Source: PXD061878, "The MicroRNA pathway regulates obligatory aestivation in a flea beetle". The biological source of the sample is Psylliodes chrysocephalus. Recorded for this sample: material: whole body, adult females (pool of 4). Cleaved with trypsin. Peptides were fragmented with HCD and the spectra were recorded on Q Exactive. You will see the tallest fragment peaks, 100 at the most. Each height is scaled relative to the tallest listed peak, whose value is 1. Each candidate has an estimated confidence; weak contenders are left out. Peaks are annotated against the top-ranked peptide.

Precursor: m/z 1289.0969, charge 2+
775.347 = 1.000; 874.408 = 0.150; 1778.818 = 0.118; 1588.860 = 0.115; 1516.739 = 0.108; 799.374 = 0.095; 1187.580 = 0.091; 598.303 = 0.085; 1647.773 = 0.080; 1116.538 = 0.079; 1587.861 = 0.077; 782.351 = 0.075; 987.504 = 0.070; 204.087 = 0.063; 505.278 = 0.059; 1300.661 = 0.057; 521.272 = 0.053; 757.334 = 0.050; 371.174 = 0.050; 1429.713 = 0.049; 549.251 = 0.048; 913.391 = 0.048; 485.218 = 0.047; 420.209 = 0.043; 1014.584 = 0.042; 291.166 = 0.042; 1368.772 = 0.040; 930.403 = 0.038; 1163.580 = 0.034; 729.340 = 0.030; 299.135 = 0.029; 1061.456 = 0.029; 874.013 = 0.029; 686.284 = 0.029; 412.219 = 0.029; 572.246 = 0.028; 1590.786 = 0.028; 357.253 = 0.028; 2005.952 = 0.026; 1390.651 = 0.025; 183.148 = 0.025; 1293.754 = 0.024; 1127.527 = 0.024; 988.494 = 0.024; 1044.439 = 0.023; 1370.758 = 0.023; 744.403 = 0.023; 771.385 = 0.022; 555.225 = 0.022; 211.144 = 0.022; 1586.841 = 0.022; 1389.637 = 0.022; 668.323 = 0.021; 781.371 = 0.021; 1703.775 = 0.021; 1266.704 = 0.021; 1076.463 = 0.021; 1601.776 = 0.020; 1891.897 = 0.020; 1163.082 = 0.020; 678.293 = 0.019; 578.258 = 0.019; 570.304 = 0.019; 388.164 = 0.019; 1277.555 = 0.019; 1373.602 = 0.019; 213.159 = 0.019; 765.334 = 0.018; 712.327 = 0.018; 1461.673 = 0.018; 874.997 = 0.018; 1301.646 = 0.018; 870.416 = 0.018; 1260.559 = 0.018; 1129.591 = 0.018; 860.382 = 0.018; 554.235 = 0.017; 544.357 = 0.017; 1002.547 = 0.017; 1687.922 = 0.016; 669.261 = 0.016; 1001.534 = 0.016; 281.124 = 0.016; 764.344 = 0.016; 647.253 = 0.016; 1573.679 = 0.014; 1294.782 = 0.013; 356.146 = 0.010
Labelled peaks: 291.166 y3+ +GSK, 420.209 y4+ +E, 549.251 y5+ +E, 678.293 y6+ +E, 775.347 y7+ +P, 874.408 y8+ +V, 987.504 y9+ +L, 1116.538 y10+ +E, 1187.580 y11+ +A, 1300.661 y12+ +L, 1429.713 y13+ +E, 1516.739 y14+ +S, 1647.773 y15+ +M, 1778.818 y16+ +M, 1891.897 y17+ +I, 2005.952 y18+ +N, 299.135 b3+ +NSP, 412.219 b4+ +L, 572.246 b5+ +C[+57.0215], 686.284 b6+ +N, 799.374 b7+ +I, 930.403 b8+ +M, 1061.456 b9+ +M, 1461.673 b13+, 1703.775 b15+ +EL, 757.334 y7-H2O+, 281.124 b3-H2O+, 554.235 b5-H2O+, 555.225 b5-NH3+, 669.261 b6-NH3+, 781.371 b7-H2O+, 782.351 b7-NH3+, 913.391 b8-NH3+, 1044.439 b9-NH3+, 1373.602 b12-NH3+, 1573.679 b14-NH3+, 771.385 a7+, 183.148 int PL-CO, 211.144 int PL, 213.159 int LV, 356.146 int PEE, 371.174 int PLC[+57.0215], 388.164 int LC[+57.0215]N, 485.218 int PLC[+57.0215]N, 598.303 int PLC[+57.0215]NI, 729.340 int PLC[+57.0215]NIM
Top hit: NSPLC[+57.0215]NIMMSELAELVPEEEGSK - very high
Theoretical neutral mass: 2576.1808 Da
Share of listed intensity explained: 72%
Cleavages seen: 18 of 22
Protein: Eukaryotic translation initiation factor 3 subunit H (PSYICH_LOCUS9607, A0A9P0GB65)
Location: 199-221
Organism: Psylliodes chrysocephalus